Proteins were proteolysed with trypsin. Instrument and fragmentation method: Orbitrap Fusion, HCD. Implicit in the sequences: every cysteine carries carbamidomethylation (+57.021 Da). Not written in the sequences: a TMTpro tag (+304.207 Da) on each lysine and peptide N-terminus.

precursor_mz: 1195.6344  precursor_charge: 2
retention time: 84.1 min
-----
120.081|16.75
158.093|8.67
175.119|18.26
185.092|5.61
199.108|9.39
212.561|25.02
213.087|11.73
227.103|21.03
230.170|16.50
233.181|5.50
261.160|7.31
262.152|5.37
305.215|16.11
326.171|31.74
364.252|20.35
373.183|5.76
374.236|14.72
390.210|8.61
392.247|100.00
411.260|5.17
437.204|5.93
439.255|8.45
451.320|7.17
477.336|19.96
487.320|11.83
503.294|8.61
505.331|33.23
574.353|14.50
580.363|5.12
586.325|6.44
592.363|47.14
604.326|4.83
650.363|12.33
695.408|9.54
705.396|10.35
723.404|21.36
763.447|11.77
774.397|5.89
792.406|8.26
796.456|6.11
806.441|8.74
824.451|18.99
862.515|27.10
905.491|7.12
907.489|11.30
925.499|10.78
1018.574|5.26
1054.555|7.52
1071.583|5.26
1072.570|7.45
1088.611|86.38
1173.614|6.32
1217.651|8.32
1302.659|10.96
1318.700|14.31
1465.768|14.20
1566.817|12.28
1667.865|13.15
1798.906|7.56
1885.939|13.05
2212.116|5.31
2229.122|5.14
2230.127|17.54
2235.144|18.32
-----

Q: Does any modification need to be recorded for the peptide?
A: No modification to report.

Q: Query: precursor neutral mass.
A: That works out to 2389.254 Da: (m/z − 1.00728) × 2.

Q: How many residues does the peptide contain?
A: It has 18 residues.

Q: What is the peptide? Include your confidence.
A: SISMTTFTEPEVLFLQSR
How sure: near certain

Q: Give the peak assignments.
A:
175.119 → y1
262.152 → y2
390.210 → y3
503.294 → y4
650.363 → y5
763.447 → y6
862.515 → y7
1088.611 → y9
1217.651 → y10
1318.700 → y11
1465.768 → y12
1566.817 → y13
1667.865 → y14
1798.906 → y15
1885.939 → y16
392.247 → b1
505.331 → b2
592.363 → b3
723.404 → b4
824.451 → b5
925.499 → b6
1072.570 → b7
1173.614 → b8
1302.659 → b9
158.093 → y1-NH3
373.183 → y3-NH3
1071.583 → y9-NH3
487.320 → b2-H2O
574.353 → b3-H2O
705.396 → b4-H2O
806.441 → b5-H2O
907.489 → b6-H2O
1054.555 → b7-H2O
364.252 → a1
477.336 → a2
695.408 → a4
796.456 → a5
199.108 → int EP-CO
227.103 → int EP
261.160 → int LF
326.171 → int PEV
439.255 → int PEVL
586.325 → int PEVLF
120.081 → Imm-F
305.215 → intact tag

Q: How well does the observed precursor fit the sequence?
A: Error in ppm: +0.8 (calculated m/z 1195.6335).

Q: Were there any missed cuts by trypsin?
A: No, none.